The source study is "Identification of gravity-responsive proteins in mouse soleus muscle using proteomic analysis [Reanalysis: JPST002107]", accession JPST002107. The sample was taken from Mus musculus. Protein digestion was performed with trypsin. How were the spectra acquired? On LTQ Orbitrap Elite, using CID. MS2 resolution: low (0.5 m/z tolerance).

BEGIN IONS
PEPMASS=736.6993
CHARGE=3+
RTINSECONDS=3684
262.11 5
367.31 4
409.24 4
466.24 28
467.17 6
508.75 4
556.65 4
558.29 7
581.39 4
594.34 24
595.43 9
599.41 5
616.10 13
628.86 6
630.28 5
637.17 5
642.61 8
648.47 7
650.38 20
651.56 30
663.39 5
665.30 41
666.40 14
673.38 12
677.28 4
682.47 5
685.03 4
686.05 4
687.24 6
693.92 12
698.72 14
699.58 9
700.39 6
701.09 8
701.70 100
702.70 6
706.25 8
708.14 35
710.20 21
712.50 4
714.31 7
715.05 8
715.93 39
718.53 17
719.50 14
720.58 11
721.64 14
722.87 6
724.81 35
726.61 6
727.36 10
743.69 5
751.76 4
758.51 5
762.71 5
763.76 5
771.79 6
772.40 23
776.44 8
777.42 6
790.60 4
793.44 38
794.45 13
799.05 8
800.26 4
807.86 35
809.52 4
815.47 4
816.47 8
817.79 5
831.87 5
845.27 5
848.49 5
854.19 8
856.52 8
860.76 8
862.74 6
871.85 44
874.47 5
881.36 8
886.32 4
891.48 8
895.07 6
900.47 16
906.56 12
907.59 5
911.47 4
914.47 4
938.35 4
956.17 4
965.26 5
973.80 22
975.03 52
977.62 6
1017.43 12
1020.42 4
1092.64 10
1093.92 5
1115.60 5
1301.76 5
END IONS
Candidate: LSRLEEQC(cam)VDALQ(deam)AQGFSR
Confidence: tentative, 55%
Also possible: LSRLEEQC(cam)VDALQAQGFSR as its M+1 isotope (speculative, 20%); LSRLEEQ(deam)C(cam)VDALQAQGFSR (speculative, 5%); anything else (speculative, 20%)
Source protein: 5-oxoprolinase (Oplah, Q8K010)
Species: Mus musculus
Explained peaks under the best match: 262.11 = y2, 409.24 = y3, 466.24 = y4, 467.17 = y4 iso1, 558.29 = b9^2+, 581.39 = b5-H2O, 594.34 = y5, 595.43 = y5 iso1, 599.41 = b5, 616.10 = b10^2+, 651.56 = b11^2+, 665.30 = y6, 666.40 = y6 iso1, 708.14 = b12^2+, 772.40 = b13^2+, 799.05 = b14-H2O^2+, 807.86 = b14^2+, 856.52 = b7, 871.85 = b15^2+, 900.47 = b16^2+, 973.80 = b17^2+, 1017.43 = b18^2+, 1115.60 = b9, 1301.76 = b11